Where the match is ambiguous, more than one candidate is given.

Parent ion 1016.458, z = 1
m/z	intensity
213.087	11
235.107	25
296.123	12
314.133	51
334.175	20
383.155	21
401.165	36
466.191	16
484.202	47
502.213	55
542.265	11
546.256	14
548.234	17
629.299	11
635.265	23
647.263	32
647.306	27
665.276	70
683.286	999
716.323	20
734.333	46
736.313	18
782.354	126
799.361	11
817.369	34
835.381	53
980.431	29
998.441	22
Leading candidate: YAVPDTSTY
Confidence: confident
Mods: none; Chemical formula: C46H65N9O17; Calculated monoisotopic mass: 1015.4498 Da; Share of listed intensity explained: 87%; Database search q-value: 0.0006
Peak annotations:
213.087  internal-PD
235.107  b2
296.123  internal-PDT-H2O
314.133  internal-PDT
334.175  b3
401.165  internal-PDTS
502.213  internal-PDTST
546.256  b5
647.306  b6
665.276  y6-H2O
683.286  y6
716.323  b7-H2O
734.333  b7
782.354  y7
817.369  b8-H2O
835.381  b8
998.441  precursor-H2O

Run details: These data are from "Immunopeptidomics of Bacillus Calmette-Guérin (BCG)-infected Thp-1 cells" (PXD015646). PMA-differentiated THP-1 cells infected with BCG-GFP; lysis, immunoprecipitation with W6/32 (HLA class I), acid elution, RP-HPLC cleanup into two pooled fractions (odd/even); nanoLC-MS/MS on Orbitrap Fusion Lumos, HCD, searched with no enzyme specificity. Sample conditions: organism: Homo sapiens infected with Mycobacterium bovis BCG; strain: THP-1; material: macrophage-like cells (PMA-differentiated); treatment: infection with BCG-GFP; extract: HLA class I-bound peptides (W6/32 immunoprecipitation); fraction: pooled even HPLC fractions. No digest: the peptides were measured without adding a protease. Spectra were acquired on Orbitrap Fusion Lumos.